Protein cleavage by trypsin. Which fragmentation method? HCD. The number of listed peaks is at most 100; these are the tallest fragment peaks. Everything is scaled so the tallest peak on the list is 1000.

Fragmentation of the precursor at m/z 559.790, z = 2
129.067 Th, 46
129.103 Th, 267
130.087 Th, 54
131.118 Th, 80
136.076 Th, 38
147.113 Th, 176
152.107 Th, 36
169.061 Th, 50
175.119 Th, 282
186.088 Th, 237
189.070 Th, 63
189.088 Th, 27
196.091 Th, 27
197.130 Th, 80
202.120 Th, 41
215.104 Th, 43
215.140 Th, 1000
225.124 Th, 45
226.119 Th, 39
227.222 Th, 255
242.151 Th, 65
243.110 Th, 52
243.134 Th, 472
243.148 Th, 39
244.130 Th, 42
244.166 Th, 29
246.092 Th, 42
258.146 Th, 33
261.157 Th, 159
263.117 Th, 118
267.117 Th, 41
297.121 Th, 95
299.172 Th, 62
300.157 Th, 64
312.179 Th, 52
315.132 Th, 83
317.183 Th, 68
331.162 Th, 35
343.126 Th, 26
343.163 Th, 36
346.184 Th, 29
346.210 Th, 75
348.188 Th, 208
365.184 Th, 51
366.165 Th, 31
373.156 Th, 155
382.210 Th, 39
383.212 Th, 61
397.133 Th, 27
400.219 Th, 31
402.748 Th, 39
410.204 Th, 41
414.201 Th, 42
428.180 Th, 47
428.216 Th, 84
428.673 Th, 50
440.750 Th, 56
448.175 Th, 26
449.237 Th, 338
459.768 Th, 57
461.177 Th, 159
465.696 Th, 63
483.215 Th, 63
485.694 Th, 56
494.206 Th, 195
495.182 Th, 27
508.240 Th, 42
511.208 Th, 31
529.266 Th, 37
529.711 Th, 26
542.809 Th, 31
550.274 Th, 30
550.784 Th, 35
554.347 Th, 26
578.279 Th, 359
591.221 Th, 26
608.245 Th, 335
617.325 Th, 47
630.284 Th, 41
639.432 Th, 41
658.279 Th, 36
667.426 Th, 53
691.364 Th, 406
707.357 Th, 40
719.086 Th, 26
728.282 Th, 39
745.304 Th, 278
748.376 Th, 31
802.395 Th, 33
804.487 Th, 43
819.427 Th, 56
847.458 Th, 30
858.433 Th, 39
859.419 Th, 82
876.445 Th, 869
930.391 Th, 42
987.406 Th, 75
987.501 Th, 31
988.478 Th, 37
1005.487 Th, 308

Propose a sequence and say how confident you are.
LEGQIETSNK [firm, 99%]

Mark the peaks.
215.140 a2, 876.445 y8, 243.134 b2, 691.364 y6, 578.279 y5, 449.237 y4, 1005.487 y9, 129.103 y1-H2O, 186.088 internal GQ, 348.188 y3, 147.113 y1, 261.157 y2, 297.121 internal EGQ-H2O, 428.216 b4, 315.132 internal EGQ, 859.419 y8-NH3, 242.151 internal QI, 300.157 b3, 299.172 internal GQI, 819.427 y7, 130.087 y1-NH3, 225.124 b2-H2O, 244.130 y2-NH3, 410.204 b4-H2O, 550.784 prec-H2O²⁺, 331.162 y3-NH3, 802.395 y7-NH3, 400.219 a4, 346.184 y6²⁺, 189.088 internal TS

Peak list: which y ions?
y1, y2, y3, y4, y5, y6, y7, y8 and y9.

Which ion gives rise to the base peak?
Peak at m/z 215.140, assigned a2: the first 2 residues (LE), charge 1+, minus CO.

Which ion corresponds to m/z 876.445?
At m/z 876.445 the ion is y8, which denotes the last 8 residues (GQIETSNK), charge 1+.